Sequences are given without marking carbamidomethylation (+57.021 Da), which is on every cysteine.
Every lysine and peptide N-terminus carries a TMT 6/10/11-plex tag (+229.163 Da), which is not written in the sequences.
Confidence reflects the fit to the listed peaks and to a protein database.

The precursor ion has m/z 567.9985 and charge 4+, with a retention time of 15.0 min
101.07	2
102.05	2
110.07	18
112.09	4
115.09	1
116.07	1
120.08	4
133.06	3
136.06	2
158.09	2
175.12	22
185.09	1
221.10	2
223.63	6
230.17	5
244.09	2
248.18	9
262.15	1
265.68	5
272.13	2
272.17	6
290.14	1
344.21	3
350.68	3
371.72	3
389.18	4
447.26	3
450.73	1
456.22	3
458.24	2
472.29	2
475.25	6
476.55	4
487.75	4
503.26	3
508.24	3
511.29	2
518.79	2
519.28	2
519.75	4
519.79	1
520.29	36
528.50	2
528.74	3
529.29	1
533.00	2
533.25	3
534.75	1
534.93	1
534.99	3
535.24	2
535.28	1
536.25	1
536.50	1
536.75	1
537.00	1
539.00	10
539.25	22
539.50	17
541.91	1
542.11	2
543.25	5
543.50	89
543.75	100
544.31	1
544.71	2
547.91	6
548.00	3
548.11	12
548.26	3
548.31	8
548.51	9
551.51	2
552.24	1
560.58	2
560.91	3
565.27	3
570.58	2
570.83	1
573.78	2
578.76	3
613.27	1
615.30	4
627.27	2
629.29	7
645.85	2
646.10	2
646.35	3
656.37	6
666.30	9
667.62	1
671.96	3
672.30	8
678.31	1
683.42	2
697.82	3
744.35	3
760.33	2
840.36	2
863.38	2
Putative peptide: GGMPGDRDNQHFS(+79.97)DRDR (confident, 99%)
Modified residues: phosphorylation on S13 | Cleavages seen: 11 of 16 | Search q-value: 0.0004 | Protein match: Scaffold attachment factor B1 isoform X1 (safb, A0AC58IDS4) | Order not shown by the fragments: G1-G2, P4-D6, F12-D14
Peaks accounted for:
mz,ion
101.07,Imm-Q
110.07,Imm-H
112.09,Imm-R-NH3
120.08,Imm-F
158.09,y1-NH3
175.12,y1
223.63,y3^2+
230.17,intact tag
272.13,y2-H2O
290.14,y2
344.21,b2
389.18,y6-H3PO4^2+
447.26,a3
450.73,b7^2+
475.25,b3
508.24,b8^2+
543.50,precursor-H3PO4^4+
543.75,precursor-H3PO4^4+ isotope
565.27,b9^2+
578.76,y9-H3PO4^2+
629.29,b10^2+
697.82,b11^2+
744.35,b6
863.38,b14-H3PO4^2+

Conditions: Sample source (organism): Danio rerio. Experimental condition: material: liver; extract: IMAC phosphopeptide enrichment; tmt mix: wild type and elovl6 knockout livers. For digestion, trypsin was used. MS/MS on Q Exactive Plus, fragmentation by HCD.